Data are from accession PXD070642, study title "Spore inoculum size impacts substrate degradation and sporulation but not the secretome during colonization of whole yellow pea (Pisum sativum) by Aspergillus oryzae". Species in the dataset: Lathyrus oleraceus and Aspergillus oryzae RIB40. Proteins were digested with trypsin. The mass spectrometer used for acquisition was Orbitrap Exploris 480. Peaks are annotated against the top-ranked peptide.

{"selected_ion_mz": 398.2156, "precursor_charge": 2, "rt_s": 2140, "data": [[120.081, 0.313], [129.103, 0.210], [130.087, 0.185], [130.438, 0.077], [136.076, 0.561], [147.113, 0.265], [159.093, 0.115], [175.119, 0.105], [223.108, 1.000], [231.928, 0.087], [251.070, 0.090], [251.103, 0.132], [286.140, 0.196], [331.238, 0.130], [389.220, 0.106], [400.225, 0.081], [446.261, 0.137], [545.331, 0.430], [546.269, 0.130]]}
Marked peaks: 147.113 (y1 +K) | 331.238 (y3 +AL) | 446.261 (y4 +D) | 545.331 (y5 +V) | 251.103 (b2 +SY) | 129.103 (y1-H2O) | 130.087 (y1-NH3) | 223.108 (a2) | 286.140 (VDA internal) | 136.076 (immonium Y)
Sequence: SYVDALK - strong
Modified residues: none
Elemental formula: C36H58N8O12
Intensity explained: 75%
Bonds covered: 4 of 6
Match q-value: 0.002
Organism: Aspergillus oryzae
Observed mass: 794.417 Da